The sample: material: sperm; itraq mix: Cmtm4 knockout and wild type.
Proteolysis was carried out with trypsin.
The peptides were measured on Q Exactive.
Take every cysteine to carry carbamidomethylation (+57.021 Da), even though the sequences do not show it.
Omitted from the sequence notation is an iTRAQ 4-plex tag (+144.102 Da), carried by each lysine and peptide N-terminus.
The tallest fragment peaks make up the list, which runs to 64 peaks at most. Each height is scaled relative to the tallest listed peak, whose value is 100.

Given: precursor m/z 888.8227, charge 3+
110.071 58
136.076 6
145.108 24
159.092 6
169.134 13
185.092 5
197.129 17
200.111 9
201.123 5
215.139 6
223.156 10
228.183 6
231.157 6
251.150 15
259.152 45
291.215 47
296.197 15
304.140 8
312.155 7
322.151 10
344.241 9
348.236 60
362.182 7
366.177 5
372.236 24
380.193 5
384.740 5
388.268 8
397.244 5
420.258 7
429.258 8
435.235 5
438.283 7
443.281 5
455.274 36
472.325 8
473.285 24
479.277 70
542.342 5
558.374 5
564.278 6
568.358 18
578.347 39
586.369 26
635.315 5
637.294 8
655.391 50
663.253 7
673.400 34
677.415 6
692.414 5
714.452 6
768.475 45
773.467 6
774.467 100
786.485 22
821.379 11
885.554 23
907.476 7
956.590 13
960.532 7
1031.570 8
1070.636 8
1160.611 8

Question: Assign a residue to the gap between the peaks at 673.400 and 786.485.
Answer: Delta = 113.085; match: leucine or isoleucine (L/I) (residue mass 113.084).

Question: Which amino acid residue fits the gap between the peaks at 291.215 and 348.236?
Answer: Observed difference: 57.021. Matching residue: glycine (G). Residue mass: 57.021.

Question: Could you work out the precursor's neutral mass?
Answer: Result 2663.446 Da; calc: (m/z − 1.00728) × 3.

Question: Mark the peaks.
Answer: 110.071 (imm. H); 145.108 (cleaved tag); 169.134 (int PV-CO); 185.092 (int PS); 197.129 (int PV); 201.123 (int LS); 215.139 (int IT); 223.156 (int HL-CO); 231.157 (a1); 251.150 (int HL); 259.152 (b1); 291.215 (y1); 296.197 (int PVV); 304.140 (int PSH-H2O); 312.155 (int DPV); 322.151 (int PSH); 344.241 (a2); 348.236 (y2); 362.182 (int HLE-H2O); 372.236 (b2); 380.193 (int HLE); 435.235 (int PSHL); 455.274 (b3-H2O); 473.285 (b3); 479.277 (y3); 558.374 (a4); 564.278 (int PSHLE); 568.358 (b4-H2O); 578.347 (y4); 586.369 (b4); 635.315 (int PSHLEA); 655.391 (b5-H2O); 673.400 (b5); 677.415 (y5); 768.475 (b6-H2O); 774.467 (y6); 786.485 (b6); 885.554 (b7); 956.590 (b8); 960.532 (y8); 1031.570 (y9); 1070.636 (b9); 1160.611 (y10)

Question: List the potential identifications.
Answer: NITLSLVANPSHLEAADPVVMGK (99%)

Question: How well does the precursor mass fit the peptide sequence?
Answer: theoretical_mz=888.8259; error=-3.7 ppm.

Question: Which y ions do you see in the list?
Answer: y1, y2, y3, y4, y5, y6, y8, y9 and y10.

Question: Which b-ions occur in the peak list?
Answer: b1, b2, b3, b4, b5, b6, b7, b8 and b9.